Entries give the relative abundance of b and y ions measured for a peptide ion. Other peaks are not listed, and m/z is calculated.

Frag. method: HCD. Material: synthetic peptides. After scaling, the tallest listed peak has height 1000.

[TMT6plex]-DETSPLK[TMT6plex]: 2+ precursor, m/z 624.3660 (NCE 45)
345.20 [970] <b1>
376.28 [1000] <y1>
474.24 [530] <b2>
489.36 [130] <y2>
575.29 [350] <b3>
586.41 [660] <y3>
662.32 [440] <b4>
673.44 [200] <y4>
774.49 [70] <y5>
872.46 [60] <b6>
903.53 [70] <y6>

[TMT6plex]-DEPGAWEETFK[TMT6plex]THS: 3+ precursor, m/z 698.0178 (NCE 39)
106.05 [30] <y1>
243.11 [260] <y2>
344.16 [50] <y3>
345.20 [620] <b1>
474.24 [640] <b2>
571.29 [50] <b3>
628.31 [570] <b4>
699.35 [1000] <b5>
701.41 [110] <y4>
848.48 [80] <y5>
874.95 [50] <b11^2>
885.43 [210] <b6>
949.53 [70] <y6>
1014.47 [100] <b7>
1078.57 [60] <y7>
1143.52 [50] <b8>

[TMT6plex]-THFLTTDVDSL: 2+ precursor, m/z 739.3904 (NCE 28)
132.10 [20] <y1>
219.13 [90] <y2>
331.22 [10] <b1>
334.16 [30] <y3>
415.24 [70] <b5^2>
433.23 [10] <y4>
465.77 [30] <b6^2>
468.28 [60] <b2>
523.28 [1000] <b7^2>
572.81 [200] <b8^2>
615.35 [100] <b3>
630.33 [660] <b9^2>
649.30 [20] <y6>
673.84 [250] <b10^2>
728.43 [160] <b4>
750.35 [10] <y7>
829.48 [80] <b5>
930.52 [30] <b6>
1045.55 [90] <b7>
1144.62 [50] <b8>
1259.65 [40] <b9>

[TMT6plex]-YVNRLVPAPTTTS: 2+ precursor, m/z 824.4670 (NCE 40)
106.05 [54] <y1>
207.10 [527] <y2>
308.15 [135] <y3>
393.23 [1000] <b1>
409.19 [54] <y4>
487.80 [567] <b6^2>
492.30 [675] <b2>
506.25 [716] <y5>
536.33 [567] <b7^2>
571.85 [716] <b8^2>
577.28 [68] <y6>
606.34 [338] <b3>
620.37 [230] <b9^2>
670.90 [311] <b10^2>
674.34 [243] <y7>
721.42 [203] <b11^2>
762.45 [473] <b4>
771.95 [41] <b12^2>
773.40 [68] <y8>
875.53 [257] <b5>
974.60 [311] <b6>
1042.59 [41] <y10>
1071.65 [68] <b7>
1142.69 [297] <b8>
1156.63 [108] <y11>
1255.70 [122] <y12>
1340.79 [41] <b10>

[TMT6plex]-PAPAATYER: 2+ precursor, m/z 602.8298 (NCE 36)
175.12 [1000] <y1>
398.26 [580] <b2>
467.22 [50] <y3>
566.35 [290] <b4>
637.39 [410] <b5>
738.43 [500] <b6>
807.40 [690] <y7>
878.44 [180] <y8>
901.50 [250] <b7>
1030.54 [460] <b8>

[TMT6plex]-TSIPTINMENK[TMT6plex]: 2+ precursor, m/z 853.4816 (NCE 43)
331.22 [350] <b1>
376.28 [170] <y1>
418.25 [1000] <b2>
490.32 [200] <y2>
531.33 [320] <b3>
619.36 [100] <y3>
628.39 [20] <b4>
729.43 [80] <b5>
750.40 [80] <y4>
842.52 [20] <b6>
864.44 [100] <y5>
956.56 [20] <b7>
977.53 [30] <y6>
1078.58 [20] <y7>
1175.63 [120] <y8>

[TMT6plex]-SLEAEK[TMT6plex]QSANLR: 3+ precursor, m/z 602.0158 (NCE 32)
175.12 [1000] <y1>
523.32 [500] <y7^2>
559.33 [500] <b3>
623.36 [1000] <y9^2>
758.92 [1000] <b10^2>
759.41 [1000] <b5>
815.46 [500] <b11^2>

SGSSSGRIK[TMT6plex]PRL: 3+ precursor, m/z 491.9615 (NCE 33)
132.10 [250] <y1>
145.06 [817] <b2>
232.09 [283] <b3>
371.76 [233] <y4^2>
385.26 [150] <y3>
428.30 [183] <y5^2>
545.31 [450] <b9^2>
578.38 [317] <y8^2>
621.90 [667] <y9^2>
665.41 [1000] <y10^2>
693.92 [600] <y11^2>

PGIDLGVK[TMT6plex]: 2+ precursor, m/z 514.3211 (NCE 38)
155.08 [730] <b2>
268.17 [170] <b3>
376.28 [610] <y1>
383.19 [530] <b4>
475.34 [190] <y2>
496.28 [20] <b5>
532.37 [1000] <y3>
645.45 [420] <y4>
760.48 [390] <y5>
873.56 [50] <y6>
930.58 [120] <y7>

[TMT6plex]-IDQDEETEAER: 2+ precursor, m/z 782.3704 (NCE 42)
175.12 [1000] <y1>
304.16 [100] <y2>
343.25 [300] <b1>
375.20 [470] <y3>
458.28 [690] <b2>
504.24 [80] <y4>
586.34 [170] <b3>
605.29 [250] <y5>
701.37 [550] <b4>
734.33 [150] <y6>
830.41 [280] <b5>
863.37 [390] <y7>
959.45 [190] <b6>
978.40 [60] <y8>
1060.50 [60] <b7>
1106.46 [180] <y9>
1189.54 [60] <b8>
1221.49 [100] <y10>
1260.58 [20] <b9>

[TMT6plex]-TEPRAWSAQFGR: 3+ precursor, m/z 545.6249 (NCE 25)
357.21 [25] <b4^2>
460.26 [450] <b2>
588.31 [1000] <y10^2>
628.83 [25] <b9^2>
730.88 [50] <b11^2>

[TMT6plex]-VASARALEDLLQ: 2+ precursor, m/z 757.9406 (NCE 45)
147.08 [550] <y1>
260.16 [140] <y2>
329.24 [450] <b1>
393.25 [60] <b6^2>
400.28 [280] <b2>
449.79 [40] <b7^2>
487.31 [230] <b3>
514.31 [190] <b8^2>
558.34 [160] <b4>
571.82 [1000] <b9^2>
628.36 [50] <b10^2>
714.45 [30] <b5>
957.54 [10] <y8>
1027.61 [40] <b8>
1115.61 [20] <y10>
1142.64 [180] <b9>
1186.64 [50] <y11>

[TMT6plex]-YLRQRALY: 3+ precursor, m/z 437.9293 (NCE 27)
182.08 [1000] <y1>
295.17 [151] <y2>
331.71 [394] <b3^2>
393.23 [273] <b1>
395.74 [30] <b4^2>
403.74 [30] <y6^2>
460.28 [121] <y7^2>
473.79 [61] <b5^2>
506.32 [151] <b2>
509.31 [30] <b6^2>
522.30 [121] <y4>
565.85 [61] <b7^2>
650.36 [303] <y5>